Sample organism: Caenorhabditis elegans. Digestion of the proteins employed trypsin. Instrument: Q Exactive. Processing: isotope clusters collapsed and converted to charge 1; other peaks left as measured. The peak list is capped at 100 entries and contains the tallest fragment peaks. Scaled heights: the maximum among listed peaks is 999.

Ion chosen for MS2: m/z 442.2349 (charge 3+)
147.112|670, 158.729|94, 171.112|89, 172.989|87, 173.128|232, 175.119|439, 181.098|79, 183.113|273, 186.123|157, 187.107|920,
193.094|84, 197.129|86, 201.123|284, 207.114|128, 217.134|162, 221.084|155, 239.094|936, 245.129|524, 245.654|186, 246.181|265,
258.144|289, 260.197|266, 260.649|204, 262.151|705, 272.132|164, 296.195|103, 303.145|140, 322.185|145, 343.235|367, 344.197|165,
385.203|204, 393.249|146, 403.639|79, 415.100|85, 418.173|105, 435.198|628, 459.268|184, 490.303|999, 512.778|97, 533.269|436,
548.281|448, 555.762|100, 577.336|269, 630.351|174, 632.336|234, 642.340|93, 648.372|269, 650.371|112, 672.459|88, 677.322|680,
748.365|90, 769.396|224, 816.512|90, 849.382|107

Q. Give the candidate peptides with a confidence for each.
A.
- YRDLEASPFVK, probability 0.99

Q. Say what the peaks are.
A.
147.112 → y(1) +K
246.181 → y(2) +V
393.249 → y(3) +F
197.129 → y(3)++
490.303 → y(4) +P
245.654 → y(4)++
577.336 → y(5) +S
648.372 → y(6) +A
435.198 → b(3) +YRD
548.281 → b(4) +L
677.322 → b(5) +E
748.365 → b(6) +A
630.351 → y(6)-H2O
303.145 → b(2)-NH3
418.173 → b(3)-NH3
344.197 → int. PFV

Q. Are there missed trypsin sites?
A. Yes; the enzyme missed 1, after R2.

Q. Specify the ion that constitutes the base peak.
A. The signal at m/z 490.303 is annotated y(4): the last 4 residues (PFVK), charge 1+.

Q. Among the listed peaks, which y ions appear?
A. y1, y2, y3, y4, y5 and y6.

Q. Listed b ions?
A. b3, b4, b5 and b6.